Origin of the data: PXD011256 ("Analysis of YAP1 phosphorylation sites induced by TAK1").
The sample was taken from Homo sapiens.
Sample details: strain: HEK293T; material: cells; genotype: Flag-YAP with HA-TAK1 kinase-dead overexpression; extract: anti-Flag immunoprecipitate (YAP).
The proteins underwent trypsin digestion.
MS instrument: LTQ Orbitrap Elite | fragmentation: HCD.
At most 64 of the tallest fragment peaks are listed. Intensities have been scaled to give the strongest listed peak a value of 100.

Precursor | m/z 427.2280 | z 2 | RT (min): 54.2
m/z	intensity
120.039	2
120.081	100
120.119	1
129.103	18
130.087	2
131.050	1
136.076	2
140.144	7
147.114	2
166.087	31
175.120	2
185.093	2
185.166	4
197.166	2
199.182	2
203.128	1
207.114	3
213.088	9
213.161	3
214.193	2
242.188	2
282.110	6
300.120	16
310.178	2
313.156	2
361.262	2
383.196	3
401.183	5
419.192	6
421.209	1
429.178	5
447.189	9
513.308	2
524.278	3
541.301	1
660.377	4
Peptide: KLPDSFF, 0.75
Peaks accounted for: imm(F) = 120.08 | y1 = 166.09 | int. PDS = 300.12 | int. PDSF = 447.19 | int. PD = 213.09 | int. PDS-H2O = 282.11 | b5-NH3 = 524.28 | b2 = 242.19 | a2 = 214.19 | y2 = 313.16 | int. PD-CO = 185.09 | b5 = 541.30